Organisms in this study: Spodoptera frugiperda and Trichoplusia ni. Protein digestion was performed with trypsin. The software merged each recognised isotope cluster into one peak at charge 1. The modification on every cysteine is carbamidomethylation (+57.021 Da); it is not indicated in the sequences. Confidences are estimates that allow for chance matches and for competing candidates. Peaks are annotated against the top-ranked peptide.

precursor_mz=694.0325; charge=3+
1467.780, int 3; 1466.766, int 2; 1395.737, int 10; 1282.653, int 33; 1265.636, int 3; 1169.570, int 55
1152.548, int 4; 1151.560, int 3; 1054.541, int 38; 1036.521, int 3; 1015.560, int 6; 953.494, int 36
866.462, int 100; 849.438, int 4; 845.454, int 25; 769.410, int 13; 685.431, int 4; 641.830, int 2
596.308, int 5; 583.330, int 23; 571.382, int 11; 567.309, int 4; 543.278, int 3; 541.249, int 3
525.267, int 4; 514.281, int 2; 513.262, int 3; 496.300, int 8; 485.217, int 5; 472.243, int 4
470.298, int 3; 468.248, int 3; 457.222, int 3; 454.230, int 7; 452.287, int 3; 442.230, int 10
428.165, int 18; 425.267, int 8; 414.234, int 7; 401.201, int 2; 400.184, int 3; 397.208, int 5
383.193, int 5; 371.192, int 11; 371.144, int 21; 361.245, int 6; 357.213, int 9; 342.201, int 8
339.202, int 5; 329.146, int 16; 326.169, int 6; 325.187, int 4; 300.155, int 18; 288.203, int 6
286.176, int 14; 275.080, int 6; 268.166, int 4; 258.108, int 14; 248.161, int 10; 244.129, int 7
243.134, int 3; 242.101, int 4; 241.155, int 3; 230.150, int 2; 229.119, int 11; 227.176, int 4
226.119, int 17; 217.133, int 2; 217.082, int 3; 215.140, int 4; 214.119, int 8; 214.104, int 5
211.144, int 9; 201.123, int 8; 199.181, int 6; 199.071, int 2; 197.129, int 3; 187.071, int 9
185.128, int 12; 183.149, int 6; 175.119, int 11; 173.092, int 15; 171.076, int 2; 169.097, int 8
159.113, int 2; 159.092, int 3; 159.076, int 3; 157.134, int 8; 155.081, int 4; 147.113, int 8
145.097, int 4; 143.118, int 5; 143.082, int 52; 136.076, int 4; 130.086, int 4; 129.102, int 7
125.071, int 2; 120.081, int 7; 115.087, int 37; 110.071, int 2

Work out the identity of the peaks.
[(110.071, "immonium H"), (115.087, "a2"), (125.071, "b2-18"), (143.082, "b2"), (145.097, "internal AT-28"), (155.081, "internal AT-18"), (157.134, "internal LA-28"), (159.076, "internal SA"), (159.092, "immonium W"), (173.092, "internal AT"), (175.119, "y1"), (185.128, "internal LA"), (187.071, "internal AD"), (199.071, "internal DT-18"), (199.181, "internal LL-28"), (201.123, "internal DL-28"), (214.119, "b3"), (217.082, "internal DT"), (226.119, "internal ATA-18"), (227.176, "internal LL"), (229.119, "internal DL"), (244.129, "internal ATA"), (258.108, "internal AAD"), (268.166, "internal LAT-18"), (286.176, "internal LAT"), (288.203, "y2"), (300.155, "internal ADL"), (329.146, "b4"), (342.201, "internal LLD"), (357.213, "internal LATA"), (371.192, "internal AADL"), (401.201, "internal DLAT"), (414.234, "a5"), (442.230, "b5"), (468.248, "y8-18(2+)"), (496.300, "y4"), (513.262, "b6"), (583.330, "y5"), (596.308, "b7-18"), (641.830, "y11(2+)"), (769.410, "y6"), (849.438, "y7-17"), (866.462, "y7"), (953.494, "y8"), (1054.541, "y9"), (1151.560, "y10-18"), (1152.548, "y10-17"), (1169.570, "y10"), (1265.636, "y11-17"), (1282.653, "y11"), (1395.737, "y12"), (1466.766, "y13"), (1467.780, "y13 13C")]

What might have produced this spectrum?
{"AAADLATALLDTSPWSAHLR": 0.99}

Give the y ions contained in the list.
y1, y2, y4, y5, y6, y7, y8, y9, y10, y11, y12 and y13.

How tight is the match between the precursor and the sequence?
The m/z calculates to 694.0322, so the error is +0.4 ppm.

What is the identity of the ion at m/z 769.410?
mz=769.410; ion=y6; description=the last 6 residues (WSAHLR), charge 1+